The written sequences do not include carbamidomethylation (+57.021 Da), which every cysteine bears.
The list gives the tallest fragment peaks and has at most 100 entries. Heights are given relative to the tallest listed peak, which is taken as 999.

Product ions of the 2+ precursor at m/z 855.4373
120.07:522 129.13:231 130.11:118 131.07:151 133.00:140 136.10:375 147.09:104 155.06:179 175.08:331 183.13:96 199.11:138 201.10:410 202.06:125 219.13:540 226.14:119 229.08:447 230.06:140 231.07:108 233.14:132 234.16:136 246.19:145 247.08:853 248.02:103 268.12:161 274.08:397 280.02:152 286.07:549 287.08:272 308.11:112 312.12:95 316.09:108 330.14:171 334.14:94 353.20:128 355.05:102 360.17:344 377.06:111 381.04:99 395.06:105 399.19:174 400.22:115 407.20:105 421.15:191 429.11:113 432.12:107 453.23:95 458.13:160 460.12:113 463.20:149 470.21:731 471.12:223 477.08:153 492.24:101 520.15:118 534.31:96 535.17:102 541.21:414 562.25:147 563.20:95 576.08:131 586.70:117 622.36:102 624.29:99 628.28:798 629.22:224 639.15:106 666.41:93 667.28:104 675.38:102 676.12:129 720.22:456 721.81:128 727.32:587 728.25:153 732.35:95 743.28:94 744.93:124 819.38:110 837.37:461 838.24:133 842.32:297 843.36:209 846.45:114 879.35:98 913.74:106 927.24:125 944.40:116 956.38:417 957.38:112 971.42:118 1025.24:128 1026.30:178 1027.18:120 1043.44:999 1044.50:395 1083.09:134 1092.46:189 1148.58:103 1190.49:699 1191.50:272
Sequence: VFLCFSNDVSAPVVR 99%
Calculated mass: 1708.8607 Da; Precursor error: -0.4 ppm; Intensity explained: 48%
Ion assignments:
1043.44	y10
247.08	b2
628.28	y6
470.21	y4
1190.49	y11
727.32	y7
219.13	a2
120.07	immonium F
229.08	b2-H2O
956.38	y9
541.21	y5
274.08	y2
1044.50	y10 iso1
360.17	b3
175.08	y1
842.32	y8
1191.50	y11 iso1
629.22	y6 iso1
471.12	y4 iso1
728.25	y7 iso1
520.15	b4
846.45	prec-H2O++
957.38	y9 iso1
639.15	a5
667.28	b5
453.23	y4-NH3
732.35	y13++

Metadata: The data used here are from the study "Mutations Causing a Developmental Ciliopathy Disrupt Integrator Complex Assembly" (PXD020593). Species listed for the study: Drosophila melanogaster and Homo sapiens. Sample details: strain: S2. The peptides come from proteins digested with trypsin. The instrument used was Orbitrap Fusion. Fragment tolerance: 0.5 m/z.